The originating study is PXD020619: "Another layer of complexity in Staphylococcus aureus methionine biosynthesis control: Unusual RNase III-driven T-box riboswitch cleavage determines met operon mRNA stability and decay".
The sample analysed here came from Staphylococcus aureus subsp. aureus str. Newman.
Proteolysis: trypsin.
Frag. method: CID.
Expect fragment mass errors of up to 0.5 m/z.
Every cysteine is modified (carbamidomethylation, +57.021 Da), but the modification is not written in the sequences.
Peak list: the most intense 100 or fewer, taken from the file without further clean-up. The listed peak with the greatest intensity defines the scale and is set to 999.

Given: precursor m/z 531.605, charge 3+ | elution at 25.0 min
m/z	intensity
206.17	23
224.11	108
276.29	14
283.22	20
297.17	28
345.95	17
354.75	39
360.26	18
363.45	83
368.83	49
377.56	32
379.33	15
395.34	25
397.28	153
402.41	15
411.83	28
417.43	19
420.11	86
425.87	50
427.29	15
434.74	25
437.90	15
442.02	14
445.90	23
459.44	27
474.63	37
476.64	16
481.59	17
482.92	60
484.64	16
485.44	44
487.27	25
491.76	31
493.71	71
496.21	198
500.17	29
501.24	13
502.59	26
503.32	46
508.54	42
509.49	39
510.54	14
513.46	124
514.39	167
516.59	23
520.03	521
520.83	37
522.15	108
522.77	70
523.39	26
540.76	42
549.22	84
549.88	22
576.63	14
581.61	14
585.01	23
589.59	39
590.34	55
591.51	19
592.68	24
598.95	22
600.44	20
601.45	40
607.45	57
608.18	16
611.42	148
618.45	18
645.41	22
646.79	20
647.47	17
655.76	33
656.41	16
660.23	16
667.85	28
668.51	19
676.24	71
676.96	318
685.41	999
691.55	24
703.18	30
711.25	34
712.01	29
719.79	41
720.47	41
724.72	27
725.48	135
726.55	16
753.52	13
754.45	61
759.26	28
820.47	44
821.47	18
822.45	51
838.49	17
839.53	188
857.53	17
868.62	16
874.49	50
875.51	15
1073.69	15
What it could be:
  SK(+8.01)PAQSFNNDVNQK(+8.01) [0.99]
Modifications: a heavy SILAC label on K2 and a heavy SILAC label on K14; Chemical formula: C54[13C]12H105N17[15N]4O24; Calculated monoisotopic mass: 1591.7925 Da; Share of listed intensity explained: 51%; Bonds covered: 9 of 13; Taxon: Staphylococcus aureus; Residues whose order the peaks leave open: S1-K2, P3-A4, N12-K14
Matched peaks: b2-H2O+ 206.17, b2+ 224.11, y6++ 363.45, y3+ 397.28, y7++ 420.11, b8++ 434.74, b9++ 491.76, y4+ 496.21, b5+ 520.03, b5+ 13C 520.83, b10++ 549.22, b11++ 598.95, y10++ 601.45, b6+ 607.45, y5+ 611.42, y12++ 685.41, y6+ 725.48, y6+ 13C 726.55, b7+ 754.45, y7+ 839.53